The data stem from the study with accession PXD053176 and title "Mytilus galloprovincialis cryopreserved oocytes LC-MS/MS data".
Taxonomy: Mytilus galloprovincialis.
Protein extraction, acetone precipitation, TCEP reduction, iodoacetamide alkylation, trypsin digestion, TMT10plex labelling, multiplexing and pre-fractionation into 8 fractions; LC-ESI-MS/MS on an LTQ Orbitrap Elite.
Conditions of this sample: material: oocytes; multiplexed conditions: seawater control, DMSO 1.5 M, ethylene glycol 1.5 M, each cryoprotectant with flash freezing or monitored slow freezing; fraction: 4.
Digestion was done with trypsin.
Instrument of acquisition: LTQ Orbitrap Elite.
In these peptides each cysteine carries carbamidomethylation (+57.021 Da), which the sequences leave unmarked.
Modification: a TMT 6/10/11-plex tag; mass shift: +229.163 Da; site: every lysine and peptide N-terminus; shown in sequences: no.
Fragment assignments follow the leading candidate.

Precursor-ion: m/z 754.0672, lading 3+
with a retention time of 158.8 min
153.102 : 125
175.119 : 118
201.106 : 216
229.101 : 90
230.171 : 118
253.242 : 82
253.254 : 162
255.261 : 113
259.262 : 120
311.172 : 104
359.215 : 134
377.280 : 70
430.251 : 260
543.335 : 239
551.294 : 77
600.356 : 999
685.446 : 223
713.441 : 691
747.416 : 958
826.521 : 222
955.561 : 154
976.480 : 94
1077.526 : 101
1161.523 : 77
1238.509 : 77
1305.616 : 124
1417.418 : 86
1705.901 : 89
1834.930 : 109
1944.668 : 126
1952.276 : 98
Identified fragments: y(1) +R = 175.119 | y(4) +NYV = 551.294 | y(6) +PV = 747.416 | y(8) +ND = 976.480 | y(9) +T = 1077.526 | y(11) +PM = 1305.616 | b(1) +E = 359.215 | b(2) +A = 430.251 | b(3) +I = 543.335 | b(4) +G = 600.356 | b(5) +L = 713.441 | b(6) +L = 826.521 | b(7) +E = 955.561 | a(5) = 685.446 | internal PM-CO = 201.106 | internal PM = 229.101 | internal PVN = 311.172 | whole tag = 230.171
Interpretation: EAIGLLEPMTNDPVNYVR [almost certain]
Modifications: only the fixed ones | Calculated mass: 2259.1772 Da | Precursor error: +1.1 ppm | Explained intensity: 79% | Bond coverage: 12 of 17 | Protein match: 26S proteasome regulatory subunit N2 (MGAL_10B062801, A0A8B6GSK5) | Protein's organism: Mytilus galloprovincialis | Precursor neutral mass: 2259.180 Da